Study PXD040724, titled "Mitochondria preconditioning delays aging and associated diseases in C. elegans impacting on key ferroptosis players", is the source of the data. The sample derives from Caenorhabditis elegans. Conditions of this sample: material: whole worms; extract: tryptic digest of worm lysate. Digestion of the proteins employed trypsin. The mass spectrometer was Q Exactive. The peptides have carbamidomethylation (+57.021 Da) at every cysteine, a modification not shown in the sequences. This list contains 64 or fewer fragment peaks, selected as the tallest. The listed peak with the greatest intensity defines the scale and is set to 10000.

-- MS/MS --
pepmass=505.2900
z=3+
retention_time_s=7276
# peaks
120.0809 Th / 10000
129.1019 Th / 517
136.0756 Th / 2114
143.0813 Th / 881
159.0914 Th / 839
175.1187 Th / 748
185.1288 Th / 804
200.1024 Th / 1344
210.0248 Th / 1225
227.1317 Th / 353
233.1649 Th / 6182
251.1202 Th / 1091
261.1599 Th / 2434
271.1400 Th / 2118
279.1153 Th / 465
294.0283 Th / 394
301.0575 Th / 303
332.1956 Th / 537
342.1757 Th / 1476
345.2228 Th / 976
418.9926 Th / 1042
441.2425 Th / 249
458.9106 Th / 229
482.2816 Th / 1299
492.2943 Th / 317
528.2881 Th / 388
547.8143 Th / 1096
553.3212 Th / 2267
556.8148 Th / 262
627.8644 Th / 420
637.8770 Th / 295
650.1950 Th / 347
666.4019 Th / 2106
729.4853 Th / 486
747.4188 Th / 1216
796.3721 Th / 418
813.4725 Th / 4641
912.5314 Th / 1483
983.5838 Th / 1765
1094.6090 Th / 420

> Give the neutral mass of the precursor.
Multiplying (m/z − 1.00728) by 3 gives a neutral mass of 1512.848 Da.

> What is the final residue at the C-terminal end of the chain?
R (arginine).

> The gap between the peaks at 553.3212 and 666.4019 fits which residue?
The step is 113.0807; leucine or isoleucine (L/I) has residue mass 113.0841 and matches it.

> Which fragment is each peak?
175.1187 = y1 +R, 345.2228 = y3 +IG, 482.2816 = y4 +H, 553.3212 = y5 +A, 666.4019 = y6 +L, 813.4725 = y7 +F, 912.5314 = y8 +V, 983.5838 = y9 +A, 492.2943 = y9^2, 261.1599 = b2 +FL, 332.1956 = b3 +A, 1094.6090 = y10-17, 547.8143 = y10-17^2, 233.1649 = a2, 143.0813 = internal-AA, 185.1288 = internal-LA, 200.1024 = internal-AQ, 271.1400 = internal-AAQ, 342.1757 = internal-AAQA, 120.0809 = Imm-F

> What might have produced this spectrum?
FLAAQAVFLAHIGR [very strong]

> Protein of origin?
Peptidase M16 N-terminal domain-containing protein (ucr-2.3, Q9TZ33), residues 265 to 278.

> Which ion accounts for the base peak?
m/z 120.0809 is assigned as Imm-F, that is, the immonium ion of phenylalanine.

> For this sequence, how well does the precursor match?
That is an error of -5.5 ppm, since the calculated m/z is 505.2928.